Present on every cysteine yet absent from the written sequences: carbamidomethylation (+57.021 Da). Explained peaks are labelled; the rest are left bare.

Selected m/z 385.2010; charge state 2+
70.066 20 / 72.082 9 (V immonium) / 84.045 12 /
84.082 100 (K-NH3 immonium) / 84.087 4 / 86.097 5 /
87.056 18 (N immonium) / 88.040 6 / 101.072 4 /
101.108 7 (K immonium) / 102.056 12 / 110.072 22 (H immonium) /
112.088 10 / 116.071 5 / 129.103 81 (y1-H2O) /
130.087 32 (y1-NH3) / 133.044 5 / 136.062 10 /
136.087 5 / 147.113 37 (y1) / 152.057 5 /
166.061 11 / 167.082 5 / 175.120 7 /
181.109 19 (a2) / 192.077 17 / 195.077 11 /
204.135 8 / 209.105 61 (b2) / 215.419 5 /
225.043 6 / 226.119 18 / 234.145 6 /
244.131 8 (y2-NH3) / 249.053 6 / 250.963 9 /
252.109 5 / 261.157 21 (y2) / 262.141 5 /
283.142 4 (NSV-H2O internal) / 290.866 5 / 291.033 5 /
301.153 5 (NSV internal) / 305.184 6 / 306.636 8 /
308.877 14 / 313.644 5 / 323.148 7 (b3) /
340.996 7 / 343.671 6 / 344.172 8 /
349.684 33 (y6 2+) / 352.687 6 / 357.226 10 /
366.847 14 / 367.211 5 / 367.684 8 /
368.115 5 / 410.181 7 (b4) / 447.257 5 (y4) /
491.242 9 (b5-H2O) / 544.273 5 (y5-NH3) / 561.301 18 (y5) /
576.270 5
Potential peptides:
* AHNSVNK - 99%
Molecular formula: C31H52N12O11
Calculated monoisotopic mass: 768.3879 Da
Precursor error: -0.5 ppm
Matched intensity: 60%
Bonds covered: 6 of 6
Protein match: Msx2-interacting protein (SPEN, Q96T58)
Taxon: Homo sapiens
Observed mass: 768.387 Da
Order taken from the database: none

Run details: The sample comes from Homo sapiens. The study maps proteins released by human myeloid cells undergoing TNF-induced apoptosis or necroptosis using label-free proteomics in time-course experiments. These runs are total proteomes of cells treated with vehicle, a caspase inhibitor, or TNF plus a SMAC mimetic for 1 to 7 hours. Recorded for this sample: time: 7 h; method: label-free. The protein sample was treated with trypsin for digestion. Fragmentation technique: HCD.